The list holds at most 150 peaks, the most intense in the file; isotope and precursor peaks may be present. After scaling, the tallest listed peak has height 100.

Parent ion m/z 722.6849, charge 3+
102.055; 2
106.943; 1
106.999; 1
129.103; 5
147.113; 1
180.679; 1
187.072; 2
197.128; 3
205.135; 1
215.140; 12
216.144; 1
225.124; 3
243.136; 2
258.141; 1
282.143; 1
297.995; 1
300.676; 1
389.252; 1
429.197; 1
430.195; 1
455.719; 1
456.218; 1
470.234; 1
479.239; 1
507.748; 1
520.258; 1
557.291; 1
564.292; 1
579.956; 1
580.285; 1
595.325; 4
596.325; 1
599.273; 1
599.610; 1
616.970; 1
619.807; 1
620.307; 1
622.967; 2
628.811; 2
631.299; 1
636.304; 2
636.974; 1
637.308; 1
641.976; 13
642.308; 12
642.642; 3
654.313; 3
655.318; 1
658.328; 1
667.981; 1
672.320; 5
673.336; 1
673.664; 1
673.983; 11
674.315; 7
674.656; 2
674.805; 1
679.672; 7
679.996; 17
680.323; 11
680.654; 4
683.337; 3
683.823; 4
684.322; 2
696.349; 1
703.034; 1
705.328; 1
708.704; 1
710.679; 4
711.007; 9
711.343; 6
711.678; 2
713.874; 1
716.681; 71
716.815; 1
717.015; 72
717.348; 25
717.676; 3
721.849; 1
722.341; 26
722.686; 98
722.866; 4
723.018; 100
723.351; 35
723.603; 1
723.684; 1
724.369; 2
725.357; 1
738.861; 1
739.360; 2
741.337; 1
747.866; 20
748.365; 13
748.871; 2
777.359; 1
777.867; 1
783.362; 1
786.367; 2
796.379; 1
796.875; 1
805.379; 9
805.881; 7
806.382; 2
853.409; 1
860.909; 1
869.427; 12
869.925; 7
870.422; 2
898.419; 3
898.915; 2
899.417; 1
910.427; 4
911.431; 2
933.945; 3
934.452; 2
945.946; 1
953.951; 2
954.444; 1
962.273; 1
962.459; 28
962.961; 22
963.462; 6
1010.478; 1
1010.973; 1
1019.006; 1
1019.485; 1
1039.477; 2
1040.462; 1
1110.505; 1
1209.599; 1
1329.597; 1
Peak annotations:
- y1, 147.11
- y4, 595.33
- y5, 724.37
- y6, 853.41
- y7, 910.43
- y7²⁺, 455.72
- y8, 1039.48
- y9, 1110.51
- y10, 1209.60
- y11²⁺, 683.34
- y12²⁺, 747.87
- y13²⁺, 805.38
- y14²⁺, 869.43
- y15²⁺, 933.95
- y15³⁺, 622.97
- y16²⁺, 962.46
- y16³⁺, 641.98
- y17²⁺, 1019.01
- y17³⁺, 679.67
- b2, 243.14
- b4, 429.20
- b5, 557.29
- b6, 672.32
- b8²⁺, 479.24
- b10²⁺, 564.29
- b11²⁺, 628.81
- b14²⁺, 786.37
- b16²⁺, 945.95
- b17²⁺, 1010.48
- y1-H2O, 129.10
- y2-H2O, 258.14
- y12-H2O²⁺, 738.86
- y12-NH3²⁺, 739.36
- y13-H2O²⁺, 796.38
- y14-NH3²⁺, 860.91
- y16-NH3²⁺, 953.95
- b2-H2O, 225.12
- b3-H2O, 282.14
- b6-H2O, 654.31
- b7-H2O, 783.36
- b8-H2O²⁺, 470.23
- b9-NH3²⁺, 520.26
- b11-H2O²⁺, 619.81
- b14-H2O²⁺, 777.36
- a1, 102.06
- a2, 215.14
- precursor-H2O³⁺, 716.68
- precursor³⁺, 722.69
- int. GE, 187.07
- int. GEKD, 430.20
- a2 iso1, 216.14
- y7²⁺ iso1, 456.22
- y4 iso1, 596.33
- b11-H2O²⁺ iso1, 620.31
- y16³⁺ iso1, 642.31
- y16³⁺ iso2, 642.64
- b6-H2O iso1, 655.32
- precursor-H2O³⁺ iso1, 717.02
- precursor-H2O³⁺ iso2, 717.35
- precursor³⁺ iso1, 723.02
- precursor³⁺ iso2, 723.35
- precursor³⁺ iso3, 723.68
- y12²⁺ iso1, 748.37
- y12²⁺ iso2, 748.87
- b14-H2O²⁺ iso1, 777.87
- y13-H2O²⁺ iso1, 796.88
- y13²⁺ iso1, 805.88
- y13²⁺ iso2, 806.38
- y14²⁺ iso1, 869.93
- y14²⁺ iso2, 870.42
- y7 iso1, 911.43
- y15²⁺ iso1, 934.45
- y16-NH3²⁺ iso1, 954.44
- y16²⁺ iso1, 962.96
- y16²⁺ iso2, 963.46
- b17²⁺ iso1, 1010.97
Peptide matches:
#1 ELGEKDERVAEGEEYREK (99%)
Mods: none
Chemical formula: C90H144N26O36
Theoretical neutral mass: 2165.0237 Da
Precursor mass error: +4.3 ppm
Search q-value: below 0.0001
Protein match: Lon protease (lon, A0A1M6FKV4)

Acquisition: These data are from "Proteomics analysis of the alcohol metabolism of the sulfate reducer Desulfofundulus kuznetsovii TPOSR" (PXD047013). The sample derives from Desulfofundulus sp. TPOSR. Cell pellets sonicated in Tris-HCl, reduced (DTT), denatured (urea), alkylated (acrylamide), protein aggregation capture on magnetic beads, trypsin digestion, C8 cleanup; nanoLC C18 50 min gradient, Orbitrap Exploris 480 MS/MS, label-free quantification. Recorded for this sample: strain: TPOSR (DSM 110707); genome: GCF_011393055.1; material: cells; treatment: lactate (20 mM) as electron donor; time: mid-exponential phase. Digestion: trypsin. MS instrument: Orbitrap Exploris 480 | fragmentation: HCD.